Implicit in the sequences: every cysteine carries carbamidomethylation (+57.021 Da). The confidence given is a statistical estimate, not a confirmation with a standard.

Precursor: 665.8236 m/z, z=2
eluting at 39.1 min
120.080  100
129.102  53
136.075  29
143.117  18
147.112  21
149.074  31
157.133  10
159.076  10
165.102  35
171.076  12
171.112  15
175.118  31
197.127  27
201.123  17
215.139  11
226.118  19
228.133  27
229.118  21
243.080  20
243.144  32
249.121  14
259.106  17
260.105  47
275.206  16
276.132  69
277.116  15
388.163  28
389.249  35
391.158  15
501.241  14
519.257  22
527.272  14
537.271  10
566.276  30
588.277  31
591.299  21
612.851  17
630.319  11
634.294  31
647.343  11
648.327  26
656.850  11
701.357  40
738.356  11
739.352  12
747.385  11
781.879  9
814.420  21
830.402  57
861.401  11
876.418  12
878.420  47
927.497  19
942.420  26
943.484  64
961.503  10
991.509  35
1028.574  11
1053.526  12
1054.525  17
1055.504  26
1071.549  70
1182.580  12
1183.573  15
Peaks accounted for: immonium Y = 136.075, y1 = 175.118, b2-17 = 243.080, b2 = 260.105, b3 = 388.163, b4 = 501.241, y8-18^2 = 527.272, y4 = 588.277, y9-18^2 = 591.299, y5 = 701.357, b7 = 830.402, y7 = 943.484, y8-18 = 1053.526, y8 = 1071.549, y9-17 = 1182.580
Sequences that fit:
1. MQQLELSYYR	0.99
Chemical formula: C59H91N15O18S
Precursor error: -4.6 ppm
Intensity explained: 31%
Cleavages seen: 7 of 9
From protein: Dynein heavy chain 7, axonemal (CELE_W05H9.2, Q23178)
Measured neutral mass: 1329.633 Da
Stretches of unproven order: M1-Q2

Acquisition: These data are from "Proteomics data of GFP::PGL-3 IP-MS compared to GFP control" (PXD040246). Origin (species): Caenorhabditis elegans. Sample details: material: embryos; treatment: heat stress (26 °C); extract: GFP-Trap immunoprecipitation. Enzymatic digestion was performed using trypsin. Note that the data were acquired on Orbitrap Exploris 480 with HCD fragmentation.